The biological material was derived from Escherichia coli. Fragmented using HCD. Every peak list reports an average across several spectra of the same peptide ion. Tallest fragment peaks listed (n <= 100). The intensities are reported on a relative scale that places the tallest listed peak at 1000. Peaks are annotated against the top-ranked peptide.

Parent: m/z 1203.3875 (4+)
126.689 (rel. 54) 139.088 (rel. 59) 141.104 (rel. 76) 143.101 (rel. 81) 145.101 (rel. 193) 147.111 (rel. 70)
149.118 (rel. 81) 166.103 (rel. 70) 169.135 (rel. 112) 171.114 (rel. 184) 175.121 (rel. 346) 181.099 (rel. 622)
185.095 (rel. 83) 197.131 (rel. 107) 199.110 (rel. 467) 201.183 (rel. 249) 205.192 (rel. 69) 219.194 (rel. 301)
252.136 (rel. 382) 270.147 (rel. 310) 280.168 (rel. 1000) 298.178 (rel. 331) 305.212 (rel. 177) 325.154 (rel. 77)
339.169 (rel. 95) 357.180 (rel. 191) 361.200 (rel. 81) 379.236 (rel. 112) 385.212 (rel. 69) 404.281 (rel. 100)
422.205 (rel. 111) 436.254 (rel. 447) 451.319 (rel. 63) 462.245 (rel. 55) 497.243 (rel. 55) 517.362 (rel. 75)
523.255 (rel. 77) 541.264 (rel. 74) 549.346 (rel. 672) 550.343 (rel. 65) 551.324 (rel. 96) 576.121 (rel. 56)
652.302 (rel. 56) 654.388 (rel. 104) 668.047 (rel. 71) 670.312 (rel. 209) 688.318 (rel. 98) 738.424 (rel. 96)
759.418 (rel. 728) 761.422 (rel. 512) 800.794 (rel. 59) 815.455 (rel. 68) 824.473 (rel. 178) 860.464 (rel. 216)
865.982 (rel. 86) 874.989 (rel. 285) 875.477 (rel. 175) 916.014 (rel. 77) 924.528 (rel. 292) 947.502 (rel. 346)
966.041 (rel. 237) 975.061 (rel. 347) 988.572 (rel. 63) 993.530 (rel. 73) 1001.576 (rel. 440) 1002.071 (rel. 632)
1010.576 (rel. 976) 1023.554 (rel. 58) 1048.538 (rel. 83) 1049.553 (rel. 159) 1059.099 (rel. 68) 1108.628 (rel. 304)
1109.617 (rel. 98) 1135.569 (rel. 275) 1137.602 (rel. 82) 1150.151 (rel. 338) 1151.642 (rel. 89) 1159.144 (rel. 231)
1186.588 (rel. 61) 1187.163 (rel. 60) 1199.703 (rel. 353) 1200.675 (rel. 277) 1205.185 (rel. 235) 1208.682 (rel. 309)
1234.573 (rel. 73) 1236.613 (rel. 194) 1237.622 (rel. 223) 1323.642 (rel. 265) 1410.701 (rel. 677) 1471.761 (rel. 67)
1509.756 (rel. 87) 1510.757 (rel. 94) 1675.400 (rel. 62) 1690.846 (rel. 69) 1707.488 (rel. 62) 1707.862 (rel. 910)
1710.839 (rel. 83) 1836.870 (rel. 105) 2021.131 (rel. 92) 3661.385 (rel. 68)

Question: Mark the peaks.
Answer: y(1) 175.121, y(2) 361.200, y(2)++ 181.099, y(3) 462.245, y(6) 759.418, y(7) 860.464, y(8) 947.502, y(9) 1048.538, y(10) 1135.569, y(11) 1236.613, y(12) 1323.642, y(13) 1410.701, y(14) 1509.756, y(16) 1707.862, y(17) 1836.870, b(1) 436.254, b(2) 549.346, b(4) 761.422, b(5) 875.477, b(6)++ 654.388, b(8)++ 738.424, b(10)++ 824.473, b(11)++ 874.989, b(12)++ 924.528, b(13)++ 975.061, b(14)++ 1010.576, b(15)++ 1059.099, b(16)++ 1108.628, b(17)++ 1159.144, b(18)++ 1208.682, y(16)-NH3 1690.846, b(10)-H2O++ 815.455, b(11)-H2O++ 865.982, b(12)-NH3++ 916.014, b(13)-H2O++ 966.041, b(14)-H2O++ 1001.576, b(14)-NH3++ 1002.071, b(17)-H2O++ 1150.151, b(18)-H2O++ 1199.703, internal PV-CO 169.135, internal PT-CO 171.114, internal PV 197.131, internal PT 199.110, internal TAP-H2O 252.136, internal TAP 270.147, internal PVT-H2O 280.168, internal PVT 298.178, internal PTAS 357.180, internal PTVS 385.212, intact tag 305.212, b(2) M+1 550.343, y(11) M+1 1237.622, y(14) M+1 1510.757

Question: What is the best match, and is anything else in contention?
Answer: (itraq8)-MLPN(deam)NK(itraq8)PAATTVTAPVTVPTASTTEPTVSSTSTSTPISTWR
Assignment confidence: good
Not ruled out: (itraq8)-MLPNN(deam)K(itraq8)PAATTVTAPVTVPTASTTEPTVSSTSTSTPISTWR - speculative
Too few site-determining ions to place the modification firmly.

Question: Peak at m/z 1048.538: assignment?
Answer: mz=1048.538; ion=y(9); description=the last 9 residues (TSTPISTWR), charge 1+

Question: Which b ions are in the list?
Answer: b1, b2, b4, b5, b6, b8, b10, b11, b12, b13, b14, b15, b16, b17 and b18.

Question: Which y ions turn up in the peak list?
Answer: y1, y2, y3, y6, y7, y8, y9, y10, y11, y12, y13, y14, y16 and y17.